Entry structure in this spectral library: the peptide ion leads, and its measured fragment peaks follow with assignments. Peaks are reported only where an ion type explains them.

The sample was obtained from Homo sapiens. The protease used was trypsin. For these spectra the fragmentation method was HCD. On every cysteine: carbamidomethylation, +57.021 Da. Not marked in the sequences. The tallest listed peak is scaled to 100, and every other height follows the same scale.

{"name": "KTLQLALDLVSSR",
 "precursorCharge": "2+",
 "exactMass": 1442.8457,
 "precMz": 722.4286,
 "ions": [
  {"productMz": 175.119, "i": 10, "ion": "y1"},
  {"productMz": 187.144, "i": 7, "ion": "int(TL-CO)"},
  {"productMz": 212.139, "i": 14, "ion": "b2-H2O"},
  {"productMz": 215.139, "i": 6, "ion": "int(TL)"},
  {"productMz": 230.150, "i": 14, "ion": "b2"},
  {"productMz": 242.150, "i": 13, "ion": "int(LQ)"},
  {"productMz": 262.151, "i": 5, "ion": "y2"},
  {"productMz": 325.223, "i": 5, "ion": "b3-H2O"},
  {"productMz": 343.196, "i": 8, "ion": "int(TLQ)"},
  {"productMz": 343.234, "i": 10, "ion": "b3"},
  {"productMz": 349.183, "i": 18, "ion": "y3"},
  {"productMz": 426.271, "i": 5, "ion": "int(LQLA)"},
  {"productMz": 448.252, "i": 11, "ion": "y4"},
  {"productMz": 454.265, "i": 12, "ion": "b4-NH3"},
  {"productMz": 542.315, "i": 6, "ion": "y10-H2O^2"},
  {"productMz": 556.384, "i": 6, "ion": "a5"},
  {"productMz": 561.335, "i": 48, "ion": "y5"},
  {"productMz": 567.349, "i": 7, "ion": "b5-NH3"},
  {"productMz": 584.375, "i": 15, "ion": "b5"},
  {"productMz": 655.412, "i": 13, "ion": "b6"},
  {"productMz": 676.363, "i": 31, "ion": "y6"},
  {"productMz": 713.425, "i": 30, "ion": "p-H2O^2"},
  {"productMz": 713.922, "i": 34, "ion": "p-NH3^2"},
  {"productMz": 768.494, "i": 6, "ion": "b7"},
  {"productMz": 789.445, "i": 44, "ion": "y7"},
  {"productMz": 860.483, "i": 100, "ion": "y8"},
  {"productMz": 883.527, "i": 15, "ion": "b8"},
  {"productMz": 973.567, "i": 84, "ion": "y9"},
  {"productMz": 1084.599, "i": 13, "ion": "y10-NH3"},
  {"productMz": 1101.626, "i": 47, "ion": "y10"},
  {"productMz": 1214.710, "i": 52, "ion": "y11"},
  {"productMz": 1297.752, "i": 7, "ion": "y12-H2O"},
  {"productMz": 1315.759, "i": 44, "ion": "y12"}
]}
Estimated confidence: 99%

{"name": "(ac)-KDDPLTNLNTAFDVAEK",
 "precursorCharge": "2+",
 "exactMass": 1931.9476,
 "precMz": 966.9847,
 "ions": [
  {"productMz": 120.080, "i": 20, "ion": "imm(F)"},
  {"productMz": 129.102, "i": 24, "ion": "y1-H2O"},
  {"productMz": 130.086, "i": 12, "ion": "y1-NH3"},
  {"productMz": 143.118, "i": 13, "ion": "a1"},
  {"productMz": 147.113, "i": 40, "ion": "y1"},
  {"productMz": 171.113, "i": 19, "ion": "b1"},
  {"productMz": 258.144, "i": 33, "ion": "a2"},
  {"productMz": 268.129, "i": 11, "ion": "b2-H2O"},
  {"productMz": 276.155, "i": 29, "ion": "y2"},
  {"productMz": 286.140, "i": 16, "ion": "b2"},
  {"productMz": 329.184, "i": 12, "ion": "y3-H2O"},
  {"productMz": 347.192, "i": 63, "ion": "y3"},
  {"productMz": 383.158, "i": 13, "ion": "b3-H2O"},
  {"productMz": 384.141, "i": 16, "ion": "b3-NH3"},
  {"productMz": 401.166, "i": 100, "ion": "b3"},
  {"productMz": 446.260, "i": 34, "ion": "y4"}
]}
Estimated confidence: 99%

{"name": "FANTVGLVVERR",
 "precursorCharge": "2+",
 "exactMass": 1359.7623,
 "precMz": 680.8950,
 "ions": [
  {"productMz": 112.088, "i": 9, "ion": "imm(R-NH3)"},
  {"productMz": 120.082, "i": 100, "ion": "imm(F)"},
  {"productMz": 175.120, "i": 95, "ion": "y1"},
  {"productMz": 191.120, "i": 38, "ion": "a2"},
  {"productMz": 198.089, "i": 8, "ion": "int(NT-H2O)"},
  {"productMz": 216.099, "i": 10, "ion": "int(NT)"},
  {"productMz": 219.114, "i": 40, "ion": "b2"},
  {"productMz": 313.212, "i": 17, "ion": "y2-H2O"},
  {"productMz": 331.222, "i": 79, "ion": "y2"},
  {"productMz": 333.158, "i": 27, "ion": "b3"},
  {"productMz": 414.758, "i": 10, "ion": "y7^2"},
  {"productMz": 416.197, "i": 43, "ion": "b4-H2O"},
  {"productMz": 434.205, "i": 23, "ion": "b4"},
  {"productMz": 443.238, "i": 8, "ion": "y3-NH3"},
  {"productMz": 514.819, "i": 10, "ion": "y9^2"},
  {"productMz": 515.266, "i": 23, "ion": "b5-H2O"},
  {"productMz": 542.308, "i": 17, "ion": "y4-NH3"},
  {"productMz": 559.331, "i": 9, "ion": "y4"},
  {"productMz": 571.840, "i": 43, "ion": "y10^2"},
  {"productMz": 607.362, "i": 10, "ion": "y11^2"},
  {"productMz": 641.378, "i": 23, "ion": "y5-NH3"},
  {"productMz": 671.890, "i": 40, "ion": "p-H2O^2"},
  {"productMz": 672.389, "i": 52, "ion": "p-H2O^2+i"},
  {"productMz": 686.362, "i": 8, "ion": "b7-NH3"},
  {"productMz": 754.462, "i": 8, "ion": "y6-NH3"},
  {"productMz": 771.488, "i": 10, "ion": "y6"},
  {"productMz": 811.485, "i": 95, "ion": "y7-NH3"},
  {"productMz": 828.510, "i": 63, "ion": "y7"},
  {"productMz": 910.556, "i": 29, "ion": "y8-NH3"},
  {"productMz": 927.579, "i": 9, "ion": "y8"},
  {"productMz": 1186.663, "i": 21, "ion": "b11"}
]}
Estimated confidence: 99%